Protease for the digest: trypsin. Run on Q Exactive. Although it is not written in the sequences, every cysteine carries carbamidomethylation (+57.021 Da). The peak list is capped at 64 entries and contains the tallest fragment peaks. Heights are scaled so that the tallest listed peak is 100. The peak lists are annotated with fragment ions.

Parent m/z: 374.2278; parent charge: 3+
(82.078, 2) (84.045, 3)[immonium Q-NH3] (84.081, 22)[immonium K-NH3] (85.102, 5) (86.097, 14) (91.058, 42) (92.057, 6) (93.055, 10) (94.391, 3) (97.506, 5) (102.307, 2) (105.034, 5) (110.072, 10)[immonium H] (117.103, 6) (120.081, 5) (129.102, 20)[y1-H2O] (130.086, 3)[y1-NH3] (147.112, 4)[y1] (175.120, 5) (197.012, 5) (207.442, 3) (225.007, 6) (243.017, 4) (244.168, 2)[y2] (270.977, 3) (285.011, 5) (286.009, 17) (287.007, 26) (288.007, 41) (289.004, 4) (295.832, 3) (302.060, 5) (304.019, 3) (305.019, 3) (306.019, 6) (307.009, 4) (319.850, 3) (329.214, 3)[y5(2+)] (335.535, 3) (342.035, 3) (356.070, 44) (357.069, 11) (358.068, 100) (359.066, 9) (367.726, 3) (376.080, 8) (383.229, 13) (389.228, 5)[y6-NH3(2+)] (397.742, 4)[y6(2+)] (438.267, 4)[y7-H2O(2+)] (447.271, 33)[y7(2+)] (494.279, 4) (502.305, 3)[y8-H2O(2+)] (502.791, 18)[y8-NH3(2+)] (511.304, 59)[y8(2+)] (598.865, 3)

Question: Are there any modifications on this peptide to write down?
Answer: No modifications to list.

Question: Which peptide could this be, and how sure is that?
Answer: VQVHTRRPK, 0.99

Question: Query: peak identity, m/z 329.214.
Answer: m/z 329.214 is labelled y5(2+), which refers to the last 5 residues (TRRPK), charge 2+.